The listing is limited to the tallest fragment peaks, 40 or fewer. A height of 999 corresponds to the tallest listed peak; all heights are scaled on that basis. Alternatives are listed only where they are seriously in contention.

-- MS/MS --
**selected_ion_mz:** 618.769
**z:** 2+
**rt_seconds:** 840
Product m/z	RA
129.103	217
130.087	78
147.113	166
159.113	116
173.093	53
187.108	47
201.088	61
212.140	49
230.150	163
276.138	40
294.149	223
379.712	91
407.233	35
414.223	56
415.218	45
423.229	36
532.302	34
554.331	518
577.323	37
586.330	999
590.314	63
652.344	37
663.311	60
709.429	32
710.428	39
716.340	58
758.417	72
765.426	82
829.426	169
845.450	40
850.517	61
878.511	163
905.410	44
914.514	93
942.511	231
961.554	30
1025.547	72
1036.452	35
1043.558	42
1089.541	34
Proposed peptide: AEMNQGSGEWK
Certainty: 85%
Modified residues: none
Elemental formula: C51H77N15O19S
Monoisotopic mass: 1235.5241 Da
Share of listed intensity explained: 16%
Bonds covered: 4 of 10
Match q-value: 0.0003
Source protein: Cytochrome c oxidase subunit 4 (cox4i1, Q6TNV0)
Protein positions: 91-101
Protein's organism: Danio rerio
Explained peaks:
129.10 y1-H2O
130.09 y1-NH3
147.11 y1
173.09 a2
201.09 b2
663.31 y6
905.41 y8
1036.45 y9

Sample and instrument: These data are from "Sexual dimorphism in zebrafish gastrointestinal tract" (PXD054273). Species of origin: Danio rerio. Sample details: material: gastrointestinal tract. Digestion of the proteins employed trypsin. Acquired on Q Exactive HF with HCD.